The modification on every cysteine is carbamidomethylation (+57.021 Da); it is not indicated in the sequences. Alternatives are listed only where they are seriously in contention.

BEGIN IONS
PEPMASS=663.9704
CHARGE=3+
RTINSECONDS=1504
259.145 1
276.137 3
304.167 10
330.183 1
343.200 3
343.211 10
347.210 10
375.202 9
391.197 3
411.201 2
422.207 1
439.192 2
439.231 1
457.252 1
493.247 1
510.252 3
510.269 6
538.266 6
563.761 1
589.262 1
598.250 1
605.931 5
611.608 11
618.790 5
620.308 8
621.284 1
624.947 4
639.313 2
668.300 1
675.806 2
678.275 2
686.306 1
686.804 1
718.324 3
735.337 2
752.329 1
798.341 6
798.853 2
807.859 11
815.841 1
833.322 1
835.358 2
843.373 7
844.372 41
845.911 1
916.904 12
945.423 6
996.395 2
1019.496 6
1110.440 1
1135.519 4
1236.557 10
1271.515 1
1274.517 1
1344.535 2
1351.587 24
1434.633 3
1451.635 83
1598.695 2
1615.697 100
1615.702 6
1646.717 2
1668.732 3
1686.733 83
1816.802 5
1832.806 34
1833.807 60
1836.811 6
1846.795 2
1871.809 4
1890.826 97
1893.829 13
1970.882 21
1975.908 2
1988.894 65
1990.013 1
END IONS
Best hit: VGFAYTDTDRENYNPAR at M+1 (0.90)
Calculated monoisotopic mass: 1987.9024 Da; Share of listed intensity explained: 45%; Source protein: Vitamin B12 receptor (CCNA_01826, A0A0H3C7I0); Residues: 295-311; Observed mass: 1988.889 Da (M+1 peak); Order taken from the database: D7-D9, E11-N12, P15-R17
Fragment annotation:
| m/z | ion |
|---|---|
| 1451.64 | y12 |
| 1988.89 | prec |
| 1833.81 | y15 iso1 |
| 1832.81 | y15 |
| 1351.59 | b12-H2O |
| 916.90 | y15++ |
| 611.61 | y15+++ |
| 807.86 | y13++ |
| 343.21 | y3 |
| 304.17 | b3 |
| 375.20 | b4 |
| 620.31 | y5 |
| 843.37 | y14++ |
| 538.27 | b5 |
| 945.42 | y16++ |
| 510.27 | a5 |
| 1019.50 | y8 |
| 1871.81 | y16-H2O |
| 1434.63 | y12-NH3 |
| 510.25 | y8++ |
| 1668.73 | y14-NH3 |
| 1646.72 | b14 |
| 675.81 | y11++ |
| 639.31 | b6 |
| 798.85 | y13-H2O++ |
| 563.76 | b10++ |
| 457.25 | y4 |

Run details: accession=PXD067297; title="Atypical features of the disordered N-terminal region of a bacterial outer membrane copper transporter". Sample from Caulobacter vibrioides NA1000. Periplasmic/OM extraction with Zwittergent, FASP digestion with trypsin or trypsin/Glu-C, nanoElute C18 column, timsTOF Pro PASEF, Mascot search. Sample details: strain: NA1000; medium: PYE. Proteins were digested with trypsin. The mass spectrometer was timsTOF Pro.